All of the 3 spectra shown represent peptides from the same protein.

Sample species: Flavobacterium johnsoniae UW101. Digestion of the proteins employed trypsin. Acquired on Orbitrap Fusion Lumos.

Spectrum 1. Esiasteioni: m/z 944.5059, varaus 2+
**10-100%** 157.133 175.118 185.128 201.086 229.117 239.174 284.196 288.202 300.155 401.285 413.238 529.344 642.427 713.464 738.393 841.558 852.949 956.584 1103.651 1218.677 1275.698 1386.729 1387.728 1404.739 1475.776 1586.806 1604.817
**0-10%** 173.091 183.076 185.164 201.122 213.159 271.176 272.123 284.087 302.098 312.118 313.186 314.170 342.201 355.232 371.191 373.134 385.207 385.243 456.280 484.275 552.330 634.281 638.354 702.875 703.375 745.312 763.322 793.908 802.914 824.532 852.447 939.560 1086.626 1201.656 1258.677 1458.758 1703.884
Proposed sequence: ALVEAEGDFDKAIQILR
Confidence in the match: 99%
Annotated peaks: a2 at 157.133, int EA-CO at 173.091, y1 at 175.118, int EA-H2O at 183.076, b2 at 185.128, int LV-CO at 185.164, int EA at 201.086, int VE-CO at 201.122, int LV at 213.159, int VE at 229.117, y2-NH3 at 271.176, int EGD-H2O at 284.087, b3 at 284.196, y2 at 288.202, int VEA at 300.155, int EGD at 302.098, int AIQ at 313.186, int LVE at 342.201, int IQI at 355.232, int AEGD at 373.134, a4 at 385.243, y3 at 401.285, b4 at 413.238, a5 at 456.280, b5 at 484.275, y4 at 529.344, y9++ at 552.330, y11++ at 638.354, y5 at 642.427, y12++ at 702.875, y12++ M+1 at 703.375, y6 at 713.464, y13++ at 738.393, y14-H2O++ at 793.908, y14++ at 802.914, y7-NH3 at 824.532, y7 at 841.558, y15++ at 852.447, y15++ M+1 at 852.949, y8-NH3 at 939.560, y8 at 956.584, y9-NH3 at 1086.626, y9 at 1103.651, y10-NH3 at 1201.656, y10 at 1218.677, y11-NH3 at 1258.677, y11 at 1275.698, y12-H2O at 1386.729, y12-H2O M+1 at 1387.728, y12 at 1404.739, y13-NH3 at 1458.758, y13 at 1475.776, y14-H2O at 1586.806, y14 at 1604.817, y15 at 1703.884

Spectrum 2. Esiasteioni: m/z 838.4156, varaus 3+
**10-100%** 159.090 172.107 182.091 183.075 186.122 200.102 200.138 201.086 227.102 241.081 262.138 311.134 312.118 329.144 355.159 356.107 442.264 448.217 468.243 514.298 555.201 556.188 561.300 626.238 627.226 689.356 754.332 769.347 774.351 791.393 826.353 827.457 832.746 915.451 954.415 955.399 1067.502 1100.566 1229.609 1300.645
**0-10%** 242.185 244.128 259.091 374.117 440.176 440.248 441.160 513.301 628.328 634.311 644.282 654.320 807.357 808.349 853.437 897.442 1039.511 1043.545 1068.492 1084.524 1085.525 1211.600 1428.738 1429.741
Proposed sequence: QAEEDAKAELKAEGKPEQIWDK
Confidence in the match: 99%
Annotated peaks: immonium W at 159.090, a2 at 172.107, b2-H2O at 182.091, b2-NH3 at 183.075, int GK at 186.122, b2 at 200.102, int AK at 200.138, int AE at 201.086, int PE at 227.102, int EE-H2O at 241.081, int LK at 242.185, y2-H2O at 244.128, int EE at 259.091, y2 at 262.138, b3-H2O at 311.134, b3-NH3 at 312.118, b3 at 329.144, int PEQ at 355.159, int EED-H2O at 356.107, int EED at 374.117, b4-H2O at 440.176, b4-NH3 at 441.160, int KAEL at 442.264, y3 at 448.217, int PEQI at 468.243, b5-H2O at 555.201, b5-NH3 at 556.188, y4 at 561.300, b6-H2O at 626.238, b6-NH3 at 627.226, b12-NH3++ at 634.311, int PEQIW at 654.320, y5 at 689.356, b7-H2O at 754.332, int PEQIWD at 769.347, b15-NH3++ at 791.393, b8-NH3 at 826.353, prec-NH3+++ at 832.746, y7-H2O at 897.442, y7 at 915.451, b9-H2O at 954.415, b9-NH3 at 955.399, y8 at 1043.545, b10-H2O at 1067.502, y9 at 1100.566, y10-H2O at 1211.600, y10 at 1229.609, y11 at 1300.645, y12 at 1428.738, y12 M+1 at 1429.741

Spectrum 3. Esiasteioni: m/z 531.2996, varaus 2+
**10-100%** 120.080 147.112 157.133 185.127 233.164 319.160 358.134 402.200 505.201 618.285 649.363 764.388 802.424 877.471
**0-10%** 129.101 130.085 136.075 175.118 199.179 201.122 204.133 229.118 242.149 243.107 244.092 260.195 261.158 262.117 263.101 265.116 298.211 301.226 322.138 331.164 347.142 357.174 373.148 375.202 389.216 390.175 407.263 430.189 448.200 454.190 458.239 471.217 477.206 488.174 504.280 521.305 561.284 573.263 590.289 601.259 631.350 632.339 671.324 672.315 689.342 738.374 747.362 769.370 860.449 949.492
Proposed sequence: ALLDQNFIK
Confidence in the match: 99%
Annotated peaks: immonium F at 120.080, y1-H2O at 129.101, y1-NH3 at 130.085, y1 at 147.112, a2 at 157.133, b2 at 185.127, int LD-CO at 201.122, int LD at 229.118, int QN at 243.107, int DQ at 244.092, y2 at 260.195, y4++ at 261.158, int NF at 262.117, b3 at 298.211, int LDQ at 357.174, int DQN at 358.134, int NFI at 375.202, int QNF at 390.175, y3 at 407.263, int LDQN at 471.217, y4-NH3 at 504.280, int DQNF at 505.201, y4 at 521.305, y5-NH3 at 632.339, y5 at 649.363, y6-NH3 at 747.362, y6 at 764.388, y7-NH3 at 860.449, y7 at 877.471

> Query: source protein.
Elongation factor Ts (tsf, A5FJI4).

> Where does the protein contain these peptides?
ALVEAEGDFDKAIQILR (26-42), QAEEDAKAELKAEGKPEQIWDK (244-265), ALLDQNFIK (286-294).

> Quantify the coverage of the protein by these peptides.
15%, that is 48 of 320 residues.